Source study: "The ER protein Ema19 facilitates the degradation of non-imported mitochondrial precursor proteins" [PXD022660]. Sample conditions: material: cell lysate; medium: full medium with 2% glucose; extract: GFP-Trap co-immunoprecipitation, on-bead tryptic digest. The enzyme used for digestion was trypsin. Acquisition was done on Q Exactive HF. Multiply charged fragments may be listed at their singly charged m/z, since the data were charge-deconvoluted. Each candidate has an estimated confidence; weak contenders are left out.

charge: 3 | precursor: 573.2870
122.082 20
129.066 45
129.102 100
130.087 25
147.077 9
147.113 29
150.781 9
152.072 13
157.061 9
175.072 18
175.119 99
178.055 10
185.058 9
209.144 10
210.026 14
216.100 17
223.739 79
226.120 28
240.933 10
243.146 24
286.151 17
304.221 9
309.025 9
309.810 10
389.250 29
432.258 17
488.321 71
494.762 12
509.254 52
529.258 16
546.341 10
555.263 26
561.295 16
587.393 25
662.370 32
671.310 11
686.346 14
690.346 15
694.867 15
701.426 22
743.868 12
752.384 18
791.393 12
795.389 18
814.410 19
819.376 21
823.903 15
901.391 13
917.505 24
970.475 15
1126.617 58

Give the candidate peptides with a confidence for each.
  AGSNDNNKDTNVVNKK, confident

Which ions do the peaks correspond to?
129.066 is b2; 129.102 is y1-H2O; 130.087 is y1-NH3; 147.113 is y1; 216.100 is b3; 389.250 is y3; 488.321 is y4; 587.393 is y5; 686.346 is y12-NH3++; 694.867 is y12++; 701.426 is y6; 795.389 is y14++; 823.903 is y15++; 917.505 is y8

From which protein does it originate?
Synchronized import protein 1 (SYO1, Q07395, Saccharomyces cerevisiae), residues 21 to 36.